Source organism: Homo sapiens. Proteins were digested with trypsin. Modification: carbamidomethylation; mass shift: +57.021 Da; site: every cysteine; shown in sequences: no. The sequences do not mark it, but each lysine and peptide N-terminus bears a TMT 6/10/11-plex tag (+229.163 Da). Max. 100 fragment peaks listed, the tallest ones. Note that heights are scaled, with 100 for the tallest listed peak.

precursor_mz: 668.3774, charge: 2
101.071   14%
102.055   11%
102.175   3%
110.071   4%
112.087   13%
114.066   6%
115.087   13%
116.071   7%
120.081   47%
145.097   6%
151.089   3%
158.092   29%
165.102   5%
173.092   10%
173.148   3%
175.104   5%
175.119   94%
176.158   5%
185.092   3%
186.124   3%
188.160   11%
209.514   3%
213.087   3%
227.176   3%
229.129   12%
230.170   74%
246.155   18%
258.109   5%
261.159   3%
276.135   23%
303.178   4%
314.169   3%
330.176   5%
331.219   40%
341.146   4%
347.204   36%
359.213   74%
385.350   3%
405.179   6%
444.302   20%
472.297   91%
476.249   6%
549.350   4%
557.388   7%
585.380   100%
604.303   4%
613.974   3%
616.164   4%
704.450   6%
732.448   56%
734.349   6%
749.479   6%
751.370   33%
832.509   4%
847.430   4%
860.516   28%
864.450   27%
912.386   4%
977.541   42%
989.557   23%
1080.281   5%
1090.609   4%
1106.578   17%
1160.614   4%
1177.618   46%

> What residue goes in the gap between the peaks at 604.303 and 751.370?
The spacing of 147.067 matches phenylalanine (F), whose residue mass is 147.068.

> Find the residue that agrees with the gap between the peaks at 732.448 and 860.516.
The residue mass of glutamine (Q) is 128.059, which matches the gap of 128.068.

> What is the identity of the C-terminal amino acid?
R = arginine.

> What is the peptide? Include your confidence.
ELIFQETAR, probability 99%

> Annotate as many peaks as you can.
  175.119 y1
  246.155 y2
  347.204 y3
  476.249 y4
  604.303 y5
  751.370 y6
  864.450 y7
  977.541 y8
  359.213 b1
  472.297 b2
  585.380 b3
  732.448 b4
  860.516 b5
  989.557 b6
  1090.609 b7
  158.092 y1-NH3
  229.129 y2-NH3
  330.176 y3-NH3
  734.349 y6-NH3
  847.430 y7-NH3
  331.219 a1
  444.302 a2
  557.388 a3
  704.450 a4
  832.509 a5
  145.097 internal TA-CO
  173.092 internal TA
  227.176 internal LI
  258.109 internal QE
  261.159 internal IF
  276.135 internal FQ
  405.179 internal FQE
  101.071 Imm-Q
  102.055 Imm-E
  112.087 Imm-R-NH3
  120.081 Imm-F
  230.170 tag ion

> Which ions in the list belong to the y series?
y1, y2, y3, y4, y5, y6, y7 and y8.